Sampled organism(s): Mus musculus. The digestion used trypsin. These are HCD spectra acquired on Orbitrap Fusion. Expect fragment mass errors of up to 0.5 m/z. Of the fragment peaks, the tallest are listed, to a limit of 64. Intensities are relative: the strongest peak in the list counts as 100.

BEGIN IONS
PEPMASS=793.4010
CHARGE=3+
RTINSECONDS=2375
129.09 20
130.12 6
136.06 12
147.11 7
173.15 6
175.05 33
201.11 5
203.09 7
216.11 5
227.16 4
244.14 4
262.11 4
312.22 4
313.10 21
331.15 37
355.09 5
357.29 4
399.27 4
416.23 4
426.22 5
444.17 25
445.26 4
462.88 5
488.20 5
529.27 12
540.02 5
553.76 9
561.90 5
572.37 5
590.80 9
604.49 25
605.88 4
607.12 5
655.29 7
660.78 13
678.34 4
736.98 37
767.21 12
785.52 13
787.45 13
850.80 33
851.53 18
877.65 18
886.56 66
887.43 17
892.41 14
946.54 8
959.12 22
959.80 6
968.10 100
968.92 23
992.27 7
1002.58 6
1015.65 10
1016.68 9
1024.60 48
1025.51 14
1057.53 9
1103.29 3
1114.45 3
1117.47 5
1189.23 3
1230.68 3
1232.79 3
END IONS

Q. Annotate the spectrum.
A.
ion	m/z
immonium Y	136.06
y1	175.05
b2	203.09
b3-H2O or y2-H2O	313.10
y2 or b3	331.15
b4-H2O	426.22
b4	444.17
b4 isotope	445.26
y10++ or b10-H2O++	590.80
b5	607.12
y11++	655.29
b6	678.34
y12++	736.98
y13-H2O++	785.52
precursor-H2O+++	787.45
y14++	850.80
y15-H2O++	877.65
y15++	886.56
y16-H2O++	959.12
y16++	968.10
b18-H2O++ or y17-H2O++	1015.65
y17++ or b18++	1024.60

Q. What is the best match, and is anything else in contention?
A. DSQLYALDYETLTRPHSGRR
Probability correct: 99%